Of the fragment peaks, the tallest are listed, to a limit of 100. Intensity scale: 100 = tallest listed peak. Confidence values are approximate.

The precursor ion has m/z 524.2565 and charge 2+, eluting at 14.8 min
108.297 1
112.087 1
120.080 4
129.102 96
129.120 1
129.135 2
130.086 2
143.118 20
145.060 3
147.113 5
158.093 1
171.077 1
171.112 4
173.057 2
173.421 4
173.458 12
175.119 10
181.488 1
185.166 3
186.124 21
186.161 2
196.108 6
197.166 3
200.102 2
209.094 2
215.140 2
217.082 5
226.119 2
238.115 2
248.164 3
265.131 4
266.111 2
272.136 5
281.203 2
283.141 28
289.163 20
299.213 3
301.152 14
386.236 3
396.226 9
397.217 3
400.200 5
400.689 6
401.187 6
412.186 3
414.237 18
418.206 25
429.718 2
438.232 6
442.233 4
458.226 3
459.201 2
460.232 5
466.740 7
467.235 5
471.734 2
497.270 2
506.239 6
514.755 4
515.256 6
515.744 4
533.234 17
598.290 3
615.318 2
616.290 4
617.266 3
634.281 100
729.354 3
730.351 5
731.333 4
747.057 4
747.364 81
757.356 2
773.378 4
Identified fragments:
175.12 → y1
289.16 → y2
418.21 → y3
533.23 → y4
634.28 → y5
747.36 → y6
438.23 → y7^2
466.74 → y8^2
173.06 → b2
301.15 → b3
414.24 → b4
158.09 → y1-NH3
272.14 → y2-NH3
400.20 → y3-H2O
729.35 → y6-H2O
429.72 → y7-NH3^2
283.14 → b3-H2O
396.23 → b4-H2O
497.27 → b5-H2O
145.06 → a2
515.26 → parent-H2O^2
515.74 → parent-NH3^2
186.12 → internal-GK
215.14 → internal-IT
217.08 → internal-TD
112.09 → immonium R-NH3
Candidate peptides:
- DGKITDENR 99%
Monoisotopic mass: 1046.4993 Da
Bonds covered: 8 of 8
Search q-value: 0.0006
Species: Fusobacterium nucleatum
Measured neutral mass: 1046.498 Da
Order taken from the database: none

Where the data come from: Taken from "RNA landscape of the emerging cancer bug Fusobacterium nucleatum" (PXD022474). The sample comes from Fusobacterium nucleatum subsp. nucleatum ATCC 23726. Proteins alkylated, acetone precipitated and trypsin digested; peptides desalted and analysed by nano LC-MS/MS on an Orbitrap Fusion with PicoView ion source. Conditions of this sample: strain: ATCC 23726. Protease for the digest: trypsin. Note that the data were acquired on Orbitrap Fusion with HCD fragmentation.